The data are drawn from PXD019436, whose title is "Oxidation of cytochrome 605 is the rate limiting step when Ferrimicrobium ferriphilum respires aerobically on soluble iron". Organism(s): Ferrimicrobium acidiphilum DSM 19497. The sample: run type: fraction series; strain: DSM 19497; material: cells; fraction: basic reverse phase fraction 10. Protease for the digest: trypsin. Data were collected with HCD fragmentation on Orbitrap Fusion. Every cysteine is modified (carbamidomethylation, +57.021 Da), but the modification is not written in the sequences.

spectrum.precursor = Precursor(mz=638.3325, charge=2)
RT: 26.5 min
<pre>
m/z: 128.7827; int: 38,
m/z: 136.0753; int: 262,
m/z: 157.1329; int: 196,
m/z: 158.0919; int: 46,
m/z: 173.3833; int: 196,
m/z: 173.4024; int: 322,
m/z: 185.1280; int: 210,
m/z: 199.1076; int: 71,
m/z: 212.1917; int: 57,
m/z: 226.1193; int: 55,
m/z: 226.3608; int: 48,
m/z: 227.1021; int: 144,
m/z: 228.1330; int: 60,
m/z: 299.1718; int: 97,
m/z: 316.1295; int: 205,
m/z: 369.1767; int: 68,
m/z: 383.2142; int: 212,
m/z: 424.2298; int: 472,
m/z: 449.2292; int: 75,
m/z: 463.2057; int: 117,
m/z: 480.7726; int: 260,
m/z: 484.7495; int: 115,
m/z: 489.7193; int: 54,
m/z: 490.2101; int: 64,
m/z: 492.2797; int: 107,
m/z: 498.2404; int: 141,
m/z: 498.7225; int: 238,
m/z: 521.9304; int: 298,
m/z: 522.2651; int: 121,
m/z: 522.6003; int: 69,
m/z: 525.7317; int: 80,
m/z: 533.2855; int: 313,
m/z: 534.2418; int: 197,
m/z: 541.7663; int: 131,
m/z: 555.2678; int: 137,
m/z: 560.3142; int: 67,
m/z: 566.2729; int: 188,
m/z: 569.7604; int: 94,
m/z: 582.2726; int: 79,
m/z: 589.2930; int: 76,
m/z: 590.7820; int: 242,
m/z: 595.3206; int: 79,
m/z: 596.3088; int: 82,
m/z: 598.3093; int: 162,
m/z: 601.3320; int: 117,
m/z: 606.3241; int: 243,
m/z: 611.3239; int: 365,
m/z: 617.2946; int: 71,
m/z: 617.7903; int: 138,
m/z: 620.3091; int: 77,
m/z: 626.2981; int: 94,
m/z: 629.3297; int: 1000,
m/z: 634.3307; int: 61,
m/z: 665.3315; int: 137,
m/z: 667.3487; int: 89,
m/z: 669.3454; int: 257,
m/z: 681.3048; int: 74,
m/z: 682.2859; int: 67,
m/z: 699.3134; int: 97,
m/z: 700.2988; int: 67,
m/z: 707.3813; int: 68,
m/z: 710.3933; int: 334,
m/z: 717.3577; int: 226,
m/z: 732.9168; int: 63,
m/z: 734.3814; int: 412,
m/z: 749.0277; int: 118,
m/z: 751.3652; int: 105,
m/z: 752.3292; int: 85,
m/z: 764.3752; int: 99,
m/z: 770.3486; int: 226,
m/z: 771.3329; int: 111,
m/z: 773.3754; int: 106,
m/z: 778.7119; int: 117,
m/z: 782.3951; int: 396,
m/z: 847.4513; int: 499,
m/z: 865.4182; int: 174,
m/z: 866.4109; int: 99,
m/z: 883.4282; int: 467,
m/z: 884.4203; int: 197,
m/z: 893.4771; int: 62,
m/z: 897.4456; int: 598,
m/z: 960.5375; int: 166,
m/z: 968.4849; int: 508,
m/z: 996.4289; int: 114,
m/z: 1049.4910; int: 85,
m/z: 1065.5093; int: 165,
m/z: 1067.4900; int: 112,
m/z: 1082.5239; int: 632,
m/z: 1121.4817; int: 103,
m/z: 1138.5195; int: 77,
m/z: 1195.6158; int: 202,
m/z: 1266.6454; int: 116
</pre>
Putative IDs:
* EWIHVLDHAR (99%)
Modified residues: none; Molecular formula: C58H86N18O15; Calculated mass: 1274.6520 Da; Error: -1.2 ppm; Bond coverage: 6 of 9; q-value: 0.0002; Residues the ladder does not order: E1-W2, H8-R10
What each peak is:
  629.3297 precursor-H2O++
  847.4513 y_7+
  424.2298 y_7++
  611.3239 y_5+
  710.3933 y_6+
  480.7726 y_8++
  383.2142 y_3+
  316.1295 b_2+
  566.2729 b_4+
  960.5375 y_8+
  498.2404 y_4+
  665.3315 b_5+
  158.0919 y_1-NH3+